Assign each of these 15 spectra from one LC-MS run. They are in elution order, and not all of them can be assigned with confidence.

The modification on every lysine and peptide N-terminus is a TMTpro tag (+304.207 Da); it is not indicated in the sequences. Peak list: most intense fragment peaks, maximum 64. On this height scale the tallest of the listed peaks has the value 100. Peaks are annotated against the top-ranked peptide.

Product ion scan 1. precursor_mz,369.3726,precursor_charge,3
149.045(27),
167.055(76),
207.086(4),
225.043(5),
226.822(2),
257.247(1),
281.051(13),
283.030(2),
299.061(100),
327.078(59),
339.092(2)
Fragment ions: no assignments
Proposed peptides: none found

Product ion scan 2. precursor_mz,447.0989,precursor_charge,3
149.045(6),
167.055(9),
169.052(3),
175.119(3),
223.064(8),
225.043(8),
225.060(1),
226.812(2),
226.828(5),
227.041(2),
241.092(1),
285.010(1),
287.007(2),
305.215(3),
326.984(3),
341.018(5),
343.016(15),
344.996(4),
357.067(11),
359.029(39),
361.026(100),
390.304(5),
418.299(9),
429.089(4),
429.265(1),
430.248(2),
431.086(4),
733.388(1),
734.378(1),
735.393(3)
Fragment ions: no assignments
Proposed peptides: no confident match

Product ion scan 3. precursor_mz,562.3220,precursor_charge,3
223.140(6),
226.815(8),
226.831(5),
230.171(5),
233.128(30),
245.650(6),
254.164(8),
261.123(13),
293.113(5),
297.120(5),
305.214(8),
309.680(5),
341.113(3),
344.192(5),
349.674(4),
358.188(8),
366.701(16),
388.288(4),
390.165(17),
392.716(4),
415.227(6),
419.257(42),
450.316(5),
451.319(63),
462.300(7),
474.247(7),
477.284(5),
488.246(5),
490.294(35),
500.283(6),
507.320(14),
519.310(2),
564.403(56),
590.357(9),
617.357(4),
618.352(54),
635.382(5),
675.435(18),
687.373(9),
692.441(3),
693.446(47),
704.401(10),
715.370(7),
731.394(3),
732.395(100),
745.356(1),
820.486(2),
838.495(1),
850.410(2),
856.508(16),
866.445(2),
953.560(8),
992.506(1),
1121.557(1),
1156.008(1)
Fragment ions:
mz,ion
732.395,b4
451.319,y1
564.403,y2
618.352,b3
693.446,y3
419.257,b1
490.294,b2
233.128,internal-PY-CO
675.435,y3-H2O
390.165,internal-PYE
856.508,y4
261.123,internal-PY
704.401,a4
590.357,a3
305.214,cleaved tag
953.560,y5
715.370,b4-NH3
462.300,a2
293.113,internal-YE
477.284,y5²⁺
1121.557,b7
992.506,b6
838.495,y4-H2O
Proposed peptides: {"NAQNPYELK": "99%"}

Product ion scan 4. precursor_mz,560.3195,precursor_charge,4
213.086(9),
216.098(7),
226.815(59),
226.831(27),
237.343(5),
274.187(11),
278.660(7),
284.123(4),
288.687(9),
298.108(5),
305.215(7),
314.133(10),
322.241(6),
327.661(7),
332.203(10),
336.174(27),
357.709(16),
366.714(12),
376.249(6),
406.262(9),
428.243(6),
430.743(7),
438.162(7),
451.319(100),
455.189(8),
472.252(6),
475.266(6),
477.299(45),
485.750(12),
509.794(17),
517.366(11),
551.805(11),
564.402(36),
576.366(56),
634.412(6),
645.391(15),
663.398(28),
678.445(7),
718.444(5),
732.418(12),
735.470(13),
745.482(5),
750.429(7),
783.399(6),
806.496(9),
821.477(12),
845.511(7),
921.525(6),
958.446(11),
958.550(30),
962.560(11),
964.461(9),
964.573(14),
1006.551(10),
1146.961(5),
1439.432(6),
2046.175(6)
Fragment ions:
mz,ion
451.319,y1
576.366,b3
477.299,b2
564.402,y2
663.398,b4
509.794,y7²⁺
645.391,b4-H2O
735.470,y4
732.418,b5-H2O
551.805,y8-NH3²⁺
1006.551,b8
314.133,internal-TPD
806.496,y5
406.262,b1
213.086,internal-PD
455.189,internal-PDAGN
678.445,y3
305.215,cleaved tag
216.098,internal-SQ
750.429,b5
921.525,y6
718.444,y4-NH3
284.123,internal-PDA
Proposed peptides: {"TAVSSQAGLTPDAGNIK": "99%"}

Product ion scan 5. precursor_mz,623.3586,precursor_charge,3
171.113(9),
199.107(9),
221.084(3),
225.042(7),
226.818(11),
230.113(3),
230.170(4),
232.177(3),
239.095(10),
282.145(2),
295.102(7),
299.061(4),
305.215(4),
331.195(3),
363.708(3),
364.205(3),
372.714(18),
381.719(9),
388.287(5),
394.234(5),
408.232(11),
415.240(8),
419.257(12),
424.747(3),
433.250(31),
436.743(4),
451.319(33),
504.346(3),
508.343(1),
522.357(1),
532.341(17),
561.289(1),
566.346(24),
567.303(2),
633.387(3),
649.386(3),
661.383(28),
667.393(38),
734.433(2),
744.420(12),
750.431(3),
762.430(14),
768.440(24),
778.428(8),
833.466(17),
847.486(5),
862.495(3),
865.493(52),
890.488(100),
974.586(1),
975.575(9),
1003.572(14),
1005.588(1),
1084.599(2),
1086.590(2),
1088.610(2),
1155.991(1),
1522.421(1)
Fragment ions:
mz,ion
890.488,b6
865.493,y5
667.393,y3
451.319,y1
433.250,y5²⁺
661.383,b3
566.346,y2
768.440,y4
833.466,b5
532.341,b2
762.430,b4
1003.572,b7
744.420,b4-H2O
419.257,b1
171.113,internal-GI
199.107,internal-PT
975.575,a7
847.486,y5-H2O
305.215,cleaved tag
504.346,a2
750.431,y4-H2O
862.495,a6
633.387,a3
230.113,internal-TAG
649.386,y3-H2O
734.433,a4
Proposed peptides: {"NLETAGIPTTDK": "99%"}

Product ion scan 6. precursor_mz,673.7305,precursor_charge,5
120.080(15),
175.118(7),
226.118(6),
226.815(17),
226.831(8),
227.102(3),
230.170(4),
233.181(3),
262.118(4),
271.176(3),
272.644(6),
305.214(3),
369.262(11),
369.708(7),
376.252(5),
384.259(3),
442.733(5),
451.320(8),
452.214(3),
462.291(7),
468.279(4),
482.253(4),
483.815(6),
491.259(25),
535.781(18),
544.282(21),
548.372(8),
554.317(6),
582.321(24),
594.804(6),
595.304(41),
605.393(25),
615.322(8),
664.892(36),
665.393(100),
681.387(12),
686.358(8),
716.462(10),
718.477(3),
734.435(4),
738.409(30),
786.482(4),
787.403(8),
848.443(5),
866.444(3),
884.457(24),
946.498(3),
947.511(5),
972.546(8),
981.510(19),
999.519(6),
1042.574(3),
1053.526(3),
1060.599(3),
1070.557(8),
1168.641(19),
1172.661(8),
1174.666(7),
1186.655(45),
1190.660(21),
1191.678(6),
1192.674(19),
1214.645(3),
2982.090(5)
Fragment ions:
mz,ion
738.409,b4
491.259,y10²⁺
582.321,b2
884.457,y9
544.282,y5
981.510,y10
120.080,immonium F
681.387,b3
1070.557,b7
686.358,y7
787.403,y8
615.322,y6
175.118,y1
272.644,y5²⁺
999.519,b6
226.118,internal-APG
442.733,y9²⁺
468.279,b1
482.253,y10-H2O²⁺
452.214,internal-PGAPE
1053.526,b7-NH3
305.214,cleaved tag
866.444,y9-H2O
Proposed peptides: {"YNVGFNAPGAPEAGATNGYNNPPTAAPGNTR": "90%"}

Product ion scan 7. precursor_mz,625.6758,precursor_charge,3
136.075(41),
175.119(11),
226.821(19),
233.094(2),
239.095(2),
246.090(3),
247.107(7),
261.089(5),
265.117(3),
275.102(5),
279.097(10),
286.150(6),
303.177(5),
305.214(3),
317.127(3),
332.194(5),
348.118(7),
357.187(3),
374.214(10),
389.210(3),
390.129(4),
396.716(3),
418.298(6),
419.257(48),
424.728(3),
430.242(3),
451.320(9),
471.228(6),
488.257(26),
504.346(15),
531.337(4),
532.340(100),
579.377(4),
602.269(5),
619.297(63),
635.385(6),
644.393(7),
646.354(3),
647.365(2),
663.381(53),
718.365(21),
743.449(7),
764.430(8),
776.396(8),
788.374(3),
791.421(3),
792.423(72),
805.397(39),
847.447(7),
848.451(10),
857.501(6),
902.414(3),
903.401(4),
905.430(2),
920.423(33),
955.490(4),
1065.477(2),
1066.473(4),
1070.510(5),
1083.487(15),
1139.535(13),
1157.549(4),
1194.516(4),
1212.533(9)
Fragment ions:
mz,ion
175.119,y1
776.396,y8
644.393,b3
418.298,b1
857.501,b5
430.242,y4
305.214,cleaved tag
905.430,y9
Proposed peptides: {"LPEVNLESSATPTGR": "80%", "none of these": "20%"}
Looks chimeric with: NLMEYDSVMNAQR (3+), giving y2 303.177, y3 374.214, y4 488.257, b2 532.340, y5 619.297, b3 663.381, y6 718.365, b4 792.423, y7 805.397, y8 920.423, b5 955.490, b6 1070.510, y9 1083.487, b7 1157.549, y10 1212.533

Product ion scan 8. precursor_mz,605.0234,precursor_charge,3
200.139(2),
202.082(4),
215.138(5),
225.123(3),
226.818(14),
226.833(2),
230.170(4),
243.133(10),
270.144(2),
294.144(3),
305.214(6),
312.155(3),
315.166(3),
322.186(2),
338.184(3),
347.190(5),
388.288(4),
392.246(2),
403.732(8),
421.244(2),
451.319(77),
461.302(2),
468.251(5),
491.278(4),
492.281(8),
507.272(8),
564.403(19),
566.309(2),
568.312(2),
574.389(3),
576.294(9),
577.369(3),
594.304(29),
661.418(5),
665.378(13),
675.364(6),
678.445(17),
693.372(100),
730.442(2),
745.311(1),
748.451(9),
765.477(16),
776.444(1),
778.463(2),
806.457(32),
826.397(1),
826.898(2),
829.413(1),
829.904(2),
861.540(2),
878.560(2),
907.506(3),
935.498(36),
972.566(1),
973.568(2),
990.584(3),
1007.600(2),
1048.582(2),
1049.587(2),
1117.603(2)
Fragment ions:
mz,ion
693.372,b4
451.319,y1
935.498,b6
806.457,b5
594.304,b3
564.403,y2
678.445,y3
765.477,y4
665.378,a4
243.133,internal-IE
748.451,y4-NH3
576.294,b3-H2O
507.272,b2
675.364,b4-H2O
305.214,cleaved tag
215.138,internal-IE-CO
661.418,y3-NH3
202.082,internal-SN
315.166,internal-LSN
225.123,internal-IE-H2O
990.584,y6-NH3
907.506,a6
1117.603,b8-H2O
1007.600,y6
392.246,b1
778.463,a5
861.540,y5-NH3
878.560,y5
1049.587,b7 isotope
1048.582,b7
566.309,a3
Proposed peptides: {"SDSVIELSNIK": "99%"}

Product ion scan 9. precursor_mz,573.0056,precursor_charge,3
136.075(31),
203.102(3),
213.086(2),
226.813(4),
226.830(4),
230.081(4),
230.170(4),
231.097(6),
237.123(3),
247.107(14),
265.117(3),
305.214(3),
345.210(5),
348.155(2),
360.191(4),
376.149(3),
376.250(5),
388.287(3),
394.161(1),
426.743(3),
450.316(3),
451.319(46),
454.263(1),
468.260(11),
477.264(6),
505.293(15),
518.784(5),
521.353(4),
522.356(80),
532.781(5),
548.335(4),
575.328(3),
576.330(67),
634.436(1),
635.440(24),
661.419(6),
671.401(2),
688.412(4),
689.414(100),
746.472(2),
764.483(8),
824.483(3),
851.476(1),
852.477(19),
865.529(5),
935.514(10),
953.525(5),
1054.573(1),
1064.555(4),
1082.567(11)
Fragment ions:
mz,ion
689.414,b4
522.356,y2
576.330,b3
451.319,y1
136.075,immonium Y
635.440,y3
852.477,b5
505.293,b2
247.107,internal-YT-H2O
1082.567,b7
935.514,b6-H2O
764.483,y4
661.419,a4
231.097,internal-TE
953.525,b6
865.529,y5
376.250,b1
1064.555,b7-H2O
548.335,a3
265.117,internal-YT
305.214,cleaved tag
824.483,a5
376.149,internal-YTE-H2O
237.123,internal-YT-CO
203.102,internal-TE-CO
213.086,internal-TE-H2O
746.472,y4-H2O
671.401,b4-H2O
394.161,internal-YTE
1054.573,a7
Proposed peptides: {"AEALYTEIAK": "99%"}

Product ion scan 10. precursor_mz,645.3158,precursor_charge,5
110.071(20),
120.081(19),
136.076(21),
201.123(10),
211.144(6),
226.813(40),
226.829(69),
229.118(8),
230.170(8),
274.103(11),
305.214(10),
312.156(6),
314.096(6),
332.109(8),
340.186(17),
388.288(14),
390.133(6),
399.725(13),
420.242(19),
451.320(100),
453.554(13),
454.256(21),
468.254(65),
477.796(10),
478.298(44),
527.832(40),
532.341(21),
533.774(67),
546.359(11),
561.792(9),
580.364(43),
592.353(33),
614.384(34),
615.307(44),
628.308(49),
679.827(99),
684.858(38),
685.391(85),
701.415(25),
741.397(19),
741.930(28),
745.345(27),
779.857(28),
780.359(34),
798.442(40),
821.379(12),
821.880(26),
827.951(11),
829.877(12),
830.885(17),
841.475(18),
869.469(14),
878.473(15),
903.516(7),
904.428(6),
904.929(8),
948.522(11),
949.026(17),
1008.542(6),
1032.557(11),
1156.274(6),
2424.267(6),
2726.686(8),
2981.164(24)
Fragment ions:
mz,ion
451.320,y1
679.827,b9²⁺
533.774,b7²⁺
468.254,b6²⁺
615.307,b8²⁺
580.364,y2
798.442,b5
780.359,b11-H2O²⁺ isotope
779.857,b11-H2O²⁺
745.345,b10²⁺
136.076,immonium Y
110.071,immonium H
420.242,b1
120.081,immonium F
841.475,y4
453.554,b9³⁺
399.725,b5²⁺
305.214,cleaved tag
201.123,internal-ID-CO
332.109,internal-DDT
229.118,internal-ID
314.096,internal-DDT-H2O
Proposed peptides: {"DAGIHHMYEMSTLIDDTM(+15.99)FNEK": "85%", "none of these": "15%"}

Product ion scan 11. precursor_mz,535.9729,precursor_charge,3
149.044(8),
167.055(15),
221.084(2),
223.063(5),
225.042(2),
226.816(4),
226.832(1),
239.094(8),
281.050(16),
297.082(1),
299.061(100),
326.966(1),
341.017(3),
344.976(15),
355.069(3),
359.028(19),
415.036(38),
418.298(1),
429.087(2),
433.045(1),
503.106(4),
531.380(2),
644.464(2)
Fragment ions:
mz,ion
531.380,b2
644.464,b3
418.298,b1
Proposed peptides: {"ILILEDDESVR": "90%"}

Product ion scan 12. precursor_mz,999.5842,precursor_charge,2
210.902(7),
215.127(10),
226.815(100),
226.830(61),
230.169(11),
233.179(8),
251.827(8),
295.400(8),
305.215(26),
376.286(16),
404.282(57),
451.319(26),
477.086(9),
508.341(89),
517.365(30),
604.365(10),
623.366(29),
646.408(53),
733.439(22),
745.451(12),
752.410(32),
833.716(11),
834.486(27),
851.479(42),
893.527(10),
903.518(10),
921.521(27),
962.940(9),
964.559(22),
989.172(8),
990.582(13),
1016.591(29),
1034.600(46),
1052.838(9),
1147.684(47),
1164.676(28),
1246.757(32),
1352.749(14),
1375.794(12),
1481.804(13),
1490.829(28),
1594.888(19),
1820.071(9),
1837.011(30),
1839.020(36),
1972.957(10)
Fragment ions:
mz,ion
508.341,y2
404.282,b1
646.408,b3
1147.684,b8
1034.600,b7
851.479,y5
752.410,y4
1246.757,b9
517.365,b2
623.366,y3
1016.591,b7-H2O
1490.829,b11
1164.676,y8
921.521,b6
834.486,b5
451.319,y1
305.215,cleaved tag
733.439,b4
964.559,y6
1594.888,y12
376.286,a1
1352.749,y10
990.582,prec-H2O²⁺
1481.804,y11
1375.794,b10
903.518,b6-H2O
893.527,a6
Proposed peptides: {"VLESTSLIVEDGK": "99%"}

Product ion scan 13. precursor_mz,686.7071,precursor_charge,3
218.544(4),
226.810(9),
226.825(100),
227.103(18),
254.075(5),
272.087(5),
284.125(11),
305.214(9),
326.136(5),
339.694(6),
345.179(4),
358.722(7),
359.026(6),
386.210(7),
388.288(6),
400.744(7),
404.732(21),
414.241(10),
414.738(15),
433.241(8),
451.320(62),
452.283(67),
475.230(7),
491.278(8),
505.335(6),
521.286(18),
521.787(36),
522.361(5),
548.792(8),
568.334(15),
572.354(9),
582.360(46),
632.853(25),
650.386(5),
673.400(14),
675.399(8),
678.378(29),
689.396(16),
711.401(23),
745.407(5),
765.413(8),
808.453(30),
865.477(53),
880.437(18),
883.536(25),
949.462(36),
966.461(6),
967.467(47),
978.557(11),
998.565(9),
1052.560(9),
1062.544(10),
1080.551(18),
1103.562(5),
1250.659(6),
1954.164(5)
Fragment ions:
mz,ion
452.283,b1
451.320,y1
865.477,y5
967.467,b6
582.360,y2
949.462,b6-H2O
808.453,y4
678.378,b3
711.401,y3
404.732,y4²⁺
1080.551,b7
880.437,b5
227.103,internal-PE
284.125,internal-GPE
978.557,y6
1062.544,b7-H2O
305.214,cleaved tag
1052.560,a7
765.413,b4
433.241,y5²⁺
1250.659,b9
650.386,a3
Proposed peptides: {"FPESDSILGPEMK": "99%"}

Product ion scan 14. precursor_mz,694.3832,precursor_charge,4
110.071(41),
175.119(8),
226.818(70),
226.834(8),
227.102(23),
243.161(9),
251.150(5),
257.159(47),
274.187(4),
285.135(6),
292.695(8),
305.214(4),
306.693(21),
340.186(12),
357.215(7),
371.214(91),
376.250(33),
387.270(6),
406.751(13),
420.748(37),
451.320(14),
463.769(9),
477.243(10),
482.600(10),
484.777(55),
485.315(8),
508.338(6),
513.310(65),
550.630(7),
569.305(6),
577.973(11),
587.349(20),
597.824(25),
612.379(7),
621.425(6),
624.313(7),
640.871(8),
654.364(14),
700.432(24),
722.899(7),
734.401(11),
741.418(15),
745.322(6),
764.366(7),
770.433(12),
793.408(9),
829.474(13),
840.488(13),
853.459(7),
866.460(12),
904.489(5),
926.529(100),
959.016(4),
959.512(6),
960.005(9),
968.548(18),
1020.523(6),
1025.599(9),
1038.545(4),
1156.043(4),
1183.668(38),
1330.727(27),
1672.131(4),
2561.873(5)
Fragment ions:
mz,ion
926.529,y8
371.214,b4²⁺
513.310,b2
484.777,b6²⁺
257.159,b2²⁺
110.071,immonium H
1183.668,y11
420.748,b5²⁺
376.250,b1
1330.727,y12
597.824,b8²⁺
700.432,y6
227.102,internal-PE
306.693,b3²⁺
587.349,y5
968.548,b6
741.418,b4
654.364,b9²⁺
840.488,b5
829.474,y7
866.460,b13-H2O²⁺
340.186,internal-PEI
734.401,y13²⁺
477.243,internal-PEIH
960.005,y17-NH3²⁺ isotope
1025.599,y9
463.769,y8²⁺
485.315,a2
175.119,y1
624.313,internal-PEIHF
612.379,b3
722.899,b10²⁺
285.135,internal-HF
959.512,y17-NH3²⁺
387.270,y3
251.150,internal-IH
959.016,y17-H2O²⁺
274.187,y2
305.214,cleaved tag
Proposed peptides: {"AHVEVQPEIHFGTVPEIAELVR": "99%"}

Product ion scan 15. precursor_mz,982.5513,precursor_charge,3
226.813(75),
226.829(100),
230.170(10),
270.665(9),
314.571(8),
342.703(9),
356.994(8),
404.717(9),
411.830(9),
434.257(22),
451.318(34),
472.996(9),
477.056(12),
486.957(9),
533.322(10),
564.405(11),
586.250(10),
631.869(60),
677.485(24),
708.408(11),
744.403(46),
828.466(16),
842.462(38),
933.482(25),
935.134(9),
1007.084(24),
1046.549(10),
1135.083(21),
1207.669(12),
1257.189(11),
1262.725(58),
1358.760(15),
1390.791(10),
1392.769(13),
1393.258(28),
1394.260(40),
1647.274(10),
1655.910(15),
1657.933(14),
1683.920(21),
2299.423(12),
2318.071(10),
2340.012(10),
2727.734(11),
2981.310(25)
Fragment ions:
mz,ion
631.869,y8²⁺
1262.725,y8
744.403,b11²⁺
842.462,b13²⁺
451.318,y1
933.482,b6
677.485,y3
1007.084,y15²⁺
434.257,b1
1135.083,b18²⁺
1683.920,b13
564.405,y2
586.250,internal-PPFED
533.322,b2
Proposed peptides: {"EVGVEDLLGRDPVPPFEDLIK": "90%"}

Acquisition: Sample origin: Bdellovibrio bacteriovorus HD100. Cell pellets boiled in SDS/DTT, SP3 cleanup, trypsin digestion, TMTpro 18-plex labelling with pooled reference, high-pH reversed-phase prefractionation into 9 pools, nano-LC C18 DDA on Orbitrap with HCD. Sample details: strain: HD100 and K-12 MG1655; material: cell pellet; genotype: wild type; medium: Ca/HEPES buffer. The proteins had been digested by trypsin. Spectra from Orbitrap Fusion Lumos.